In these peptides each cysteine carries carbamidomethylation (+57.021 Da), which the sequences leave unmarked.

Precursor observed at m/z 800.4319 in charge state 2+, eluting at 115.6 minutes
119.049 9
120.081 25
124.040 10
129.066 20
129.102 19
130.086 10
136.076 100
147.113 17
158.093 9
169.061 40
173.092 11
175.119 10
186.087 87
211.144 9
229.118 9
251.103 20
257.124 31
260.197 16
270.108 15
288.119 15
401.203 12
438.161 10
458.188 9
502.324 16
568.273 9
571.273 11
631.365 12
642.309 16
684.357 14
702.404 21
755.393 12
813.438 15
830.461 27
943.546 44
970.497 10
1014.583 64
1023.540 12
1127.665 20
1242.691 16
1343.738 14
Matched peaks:
147.113  y1
260.197  y2
502.324  y4
631.365  y5
702.404  y6
830.461  y7
943.546  y8
1014.583  y9
1127.665  y10
1242.691  y11
1343.738  y12
186.087  b2
257.124  b3
129.102  y1-H2O
130.086  y1-NH3
813.438  y7-NH3
169.061  b2-NH3
568.273  b6-H2O
158.093  a2
173.092  internal-AT
229.118  internal-DI
270.108  internal-ATD-H2O
288.119  internal-ATD
401.203  internal-ATDI
458.188  internal-QAEE
Proposed peptides:
1. GQATDIAIQAEEILK: very strong, 99%
Molecular formula: C69H118N18O25
Precursor mass error: -1.4 ppm
Bond coverage: 12 of 14
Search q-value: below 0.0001
Protein match: ATP-dependent Clp protease proteolytic subunit (clpp, A0A8C4IQA2)
Location: 158-172
Order not shown by the fragments: G1-Q2, E12-I13

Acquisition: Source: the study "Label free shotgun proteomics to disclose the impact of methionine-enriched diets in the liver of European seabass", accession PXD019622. The sample was obtained from Dicentrarchus labrax. Protease for the digest: trypsin. Acquisition instrument: Q Exactive.